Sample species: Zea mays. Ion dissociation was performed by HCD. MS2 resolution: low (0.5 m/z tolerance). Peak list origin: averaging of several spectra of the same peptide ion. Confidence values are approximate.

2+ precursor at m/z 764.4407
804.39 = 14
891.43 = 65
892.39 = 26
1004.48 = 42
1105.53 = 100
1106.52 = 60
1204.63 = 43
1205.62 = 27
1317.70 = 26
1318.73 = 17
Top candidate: LPLVTISDSSNLLR (probable, 90%)
Elemental formula: C67H118N18O22
Calculated mass: 1526.8668 Da
Share of listed intensity explained: 100%
Annotation: y10 at 1105.53 | y8 at 891.43 | y10 M+1 at 1106.52 | y11 at 1204.63 | y9 at 1004.48 | y11 M+1 at 1205.62 | y12 at 1317.70 | y8 M+1 at 892.39 | y12 M+1 at 1318.73 | y7 at 804.39